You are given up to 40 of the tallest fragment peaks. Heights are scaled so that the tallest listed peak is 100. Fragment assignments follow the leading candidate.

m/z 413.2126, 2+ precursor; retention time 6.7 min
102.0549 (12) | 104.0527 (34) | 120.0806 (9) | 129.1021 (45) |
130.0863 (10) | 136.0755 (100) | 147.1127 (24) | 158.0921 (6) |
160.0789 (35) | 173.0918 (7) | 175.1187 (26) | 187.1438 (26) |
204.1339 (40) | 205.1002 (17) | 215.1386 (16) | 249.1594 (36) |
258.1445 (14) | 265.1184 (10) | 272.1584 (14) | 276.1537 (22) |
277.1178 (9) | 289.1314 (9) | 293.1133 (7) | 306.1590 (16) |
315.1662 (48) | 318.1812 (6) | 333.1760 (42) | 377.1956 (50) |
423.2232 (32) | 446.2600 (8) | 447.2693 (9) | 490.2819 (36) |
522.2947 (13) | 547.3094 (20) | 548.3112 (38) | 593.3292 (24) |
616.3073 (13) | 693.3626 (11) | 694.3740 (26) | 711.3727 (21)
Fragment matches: y1 +K (147.11), y2 +E (276.15), y3 +F (423.22), y4 +V (522.29), y5 +A (593.33), y6 +T (694.37), y1-H2O (129.10), y1-NH3 (130.09), y2-H2O (258.14), a2 (205.10), int(TAV) (272.16), int(AVF) (318.18), imm. E (102.05), imm. M (104.05), imm. F (120.08)
Ranking:
- MTAVFEK [0.99]
Chemical formula: C37H60N8O11S
Calculated mass: 824.4102 Da
Bonds covered: 6 of 6
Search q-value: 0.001
Observed mass: 824.411 Da
Residues the ladder does not order: none

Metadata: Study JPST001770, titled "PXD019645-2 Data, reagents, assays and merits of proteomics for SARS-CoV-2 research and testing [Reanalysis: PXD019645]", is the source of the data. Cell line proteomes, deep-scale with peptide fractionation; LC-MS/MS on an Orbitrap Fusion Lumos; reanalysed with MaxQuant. The protein sample was treated with trypsin for digestion. For these measurements the instrument was Orbitrap Fusion Lumos.